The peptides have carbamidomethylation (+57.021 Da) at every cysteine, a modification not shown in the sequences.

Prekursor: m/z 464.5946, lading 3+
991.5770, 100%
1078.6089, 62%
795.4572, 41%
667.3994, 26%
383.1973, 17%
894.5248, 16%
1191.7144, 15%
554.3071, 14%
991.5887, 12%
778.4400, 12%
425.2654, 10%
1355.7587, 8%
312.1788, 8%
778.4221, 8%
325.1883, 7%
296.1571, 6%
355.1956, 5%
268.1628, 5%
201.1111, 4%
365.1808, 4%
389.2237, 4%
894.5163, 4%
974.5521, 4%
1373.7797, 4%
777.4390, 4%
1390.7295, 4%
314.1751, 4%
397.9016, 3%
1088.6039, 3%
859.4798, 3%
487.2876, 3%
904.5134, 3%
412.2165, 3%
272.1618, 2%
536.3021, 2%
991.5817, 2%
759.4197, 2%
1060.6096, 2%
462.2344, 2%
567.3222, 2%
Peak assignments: 312.1788 y(2)+ +HR | 425.2654 y(3)+ +L | 554.3071 y(4)+ +E | 667.3994 y(5)+ +L | 795.4572 y(6)+ +Q | 894.5163 y(7)+ +V | 991.5770 y(8)+ +P | 1078.6089 y(9)+ +S | 1191.7144 y(10)+ +L | 397.9016 y(10)+++ | 314.1751 b(3)+ +EAL | 536.3021 y(4)-H2O+ | 325.1883 y(5)-H2O++ | 777.4390 y(6)-H2O+ | 778.4221 y(6)-NH3+ | 389.2237 y(6)-H2O++ | 974.5521 y(8)-NH3+ | 487.2876 y(8)-H2O++ | 1060.6096 y(9)-H2O+ | 296.1571 b(3)-H2O+ | 383.1973 b(4)-H2O+ | 272.1618 int. ALS | 567.3222 int. PVQLE
Candidates:
- EALSPVQLELHR (99%)
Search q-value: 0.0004

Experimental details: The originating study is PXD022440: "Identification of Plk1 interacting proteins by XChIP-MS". This sample is of Xenopus laevis origin. The study asks which chromatin-bound and nuclear proteins interact with Polo-like kinase 1 during unperturbed DNA replication in Xenopus egg extracts. Sperm nuclei replicated in extract for 15 or 60 minutes were cross-linked, their chromatin was sheared, and it was immunoprecipitated with anti-Plk1 or pre-immune control serum before shotgun proteomics. Conditions of this sample: material: chromatin immunoprecipitate from sperm nuclei replicated in egg extract; extract: formaldehyde cross-linked chromatin immunoprecipitation, in-gel tryptic digest. Cleaved with trypsin. For these measurements the instrument was TripleTOF 4600.